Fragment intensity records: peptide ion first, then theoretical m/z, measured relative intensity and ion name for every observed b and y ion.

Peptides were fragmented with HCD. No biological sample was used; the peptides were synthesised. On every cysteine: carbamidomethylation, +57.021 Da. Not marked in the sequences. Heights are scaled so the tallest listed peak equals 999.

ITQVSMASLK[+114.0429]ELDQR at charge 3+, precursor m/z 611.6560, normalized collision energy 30
-----
175.119: 210 y1
215.139: 460 b2
303.178: 999 y2
343.198: 180 b3
418.204: 400 y3
442.266: 80 b4
451.738: 180 y6^2+
508.280: 150 y7^2+
531.289: 380 y4
551.796: 250 y8^2+
587.318: 260 b10^2+
652.835: 140 y10^2+
660.339: 779 b6
696.351: 490 y11^2+
745.885: 450 y12^2+
765.895: 190 b13^2+
809.914: 160 y13^2+
860.438: 330 y14^2+
902.469: 549 y6
1015.553: 290 y7
1102.585: 450 y8
1173.622: 260 y9
1304.663: 50 y10
1391.695: 170 y11
1490.763: 40 y12
-----

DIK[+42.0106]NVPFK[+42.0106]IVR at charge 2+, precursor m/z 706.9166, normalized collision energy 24
-----
175.119: 50 y1
229.118: 30 b2
274.187: 40 y2
387.271: 40 y3
399.224: 210 b3
513.267: 140 b4
557.377: 20 y4
592.861: 350 y9^2+
612.335: 320 b5
649.403: 10 y10^2+
704.445: 20 y5
801.498: 999 y6
900.567: 130 y7
1014.609: 320 y8
1026.562: 10 b8
1139.646: 10 b9
1184.715: 50 y9
1238.714: 10 b10
-----

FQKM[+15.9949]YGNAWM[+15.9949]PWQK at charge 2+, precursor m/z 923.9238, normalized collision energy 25
-----
275.171: 125 y2
276.134: 375 b2
404.229: 125 b3
551.265: 187 b4
558.303: 999 y4
705.339: 250 y5
714.328: 125 b5
786.360: 749 y12^2+
850.390: 125 y13^2+
850.871: 125 b13^2+
885.392: 62 b7
891.418: 250 y6
956.429: 62 b8
962.455: 125 y7
1076.498: 62 y8
1133.520: 250 y9
1142.509: 125 b9
1289.544: 312 b10
1296.583: 312 y10
1443.618: 250 y11
1571.713: 62 y12
1572.676: 125 b12
-----

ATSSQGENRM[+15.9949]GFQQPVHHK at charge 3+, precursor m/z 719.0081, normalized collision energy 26
-----
147.113: 50 y1
173.092: 270 b2
284.172: 120 y2
309.180: 20 y5^2+
347.156: 40 b4
373.209: 10 y6^2+
421.231: 80 y3
437.238: 20 y7^2+
475.215: 70 b5
539.283: 10 y9^2+
568.243: 40 b11^2+
612.801: 10 y10^2+
617.352: 370 y5
641.778: 70 b12^2+
661.279: 40 b7
690.851: 50 y11^2+
705.807: 100 b13^2+
745.410: 60 y6
747.873: 140 y12^2+
769.836: 190 b14^2+
812.394: 110 y13^2+
840.905: 999 y14^2+
867.897: 40 b16^2+
873.469: 120 y7
904.934: 360 y15^2+
936.426: 150 b17^2+
948.450: 340 y16^2+
991.966: 819 y17^2+
1004.956: 130 b18^2+
1042.490: 20 y18^2+
-----

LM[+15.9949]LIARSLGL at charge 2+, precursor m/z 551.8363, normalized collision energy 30
-----
132.102: 60 y1
189.123: 110 y2
261.127: 529 b2
357.720: 20 b6^2+
374.211: 280 b3
401.236: 80 b7^2+
457.778: 10 b8^2+
486.289: 30 b9^2+
487.295: 20 b4
495.294: 70 y9^2+
545.341: 80 y5
616.378: 420 y6
714.433: 10 b6
729.462: 440 y7
801.465: 60 b7
842.546: 999 y8
914.549: 60 b8
971.571: 40 b9
989.581: 70 y9
-----

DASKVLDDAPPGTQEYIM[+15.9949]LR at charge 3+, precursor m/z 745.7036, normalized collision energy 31
-----
175.119: 70 y1
187.071: 60 b2
288.203: 50 y2
402.198: 40 b4
422.706: 20 b8^2+
435.238: 100 y3
501.267: 110 b5
548.323: 80 y4
612.308: 210 y10^2+
614.351: 90 b6
660.834: 999 y11^2+
711.386: 220 y5
729.378: 190 b7
840.428: 170 y6
844.405: 170 b8
915.442: 509 b9
917.456: 40 y16^2+
968.487: 110 y7
1012.495: 20 b10
1069.535: 60 y8
1109.547: 20 b11
1126.556: 90 y9
1223.609: 320 y10
-----

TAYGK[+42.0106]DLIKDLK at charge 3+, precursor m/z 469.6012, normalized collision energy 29
-----
147.113: 190 y1
173.092: 390 b2
260.197: 559 y2
375.224: 80 y3
503.319: 120 y4
507.813: 100 y8^2+
536.324: 460 y9^2+
616.403: 90 y5
617.856: 999 y10^2+
653.374: 160 y11^2+
729.487: 80 y6
844.514: 210 y7
1014.619: 30 y8
1071.641: 90 y9
-----

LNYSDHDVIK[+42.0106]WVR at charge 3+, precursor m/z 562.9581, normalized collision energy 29
-----
175.119: 70 y1
228.134: 210 b2
274.187: 50 y2
315.690: 40 y4^2+
372.232: 40 y5^2+
423.175: 10 b7^2+
460.267: 220 y3
547.809: 160 y8^2+
605.322: 80 y9^2+
630.372: 320 y4
648.838: 290 y10^2+
730.370: 999 y11^2+
743.456: 150 y5
787.392: 819 y12^2+
842.525: 90 y6
845.342: 20 b7
944.411: 60 b8
957.552: 150 y7
1057.495: 40 b9
1094.611: 30 y8
1209.637: 20 y9
1296.670: 30 y10
-----

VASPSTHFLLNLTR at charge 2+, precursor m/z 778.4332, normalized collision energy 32
-----
171.113: 290 b2
175.119: 200 y1
258.145: 150 b3
276.167: 80 y2
355.198: 20 b4
389.251: 60 y3
503.294: 150 y4
507.298: 220 y8^2+
527.290: 20 b10^2+
543.277: 10 b6
557.822: 110 y9^2+
601.338: 120 y10^2+
616.378: 220 y5
640.854: 90 b12^2+
649.864: 999 y11^2+
680.336: 60 b7
693.380: 420 y12^2+
728.899: 130 y13^2+
729.462: 380 y6
827.405: 40 b8
876.530: 619 y7
940.489: 20 b9
1013.589: 480 y8
1053.573: 20 b10
1114.637: 190 y9
1167.616: 20 b11
1201.669: 160 y10
1280.700: 20 b12
1298.722: 230 y11
1385.754: 70 y12
-----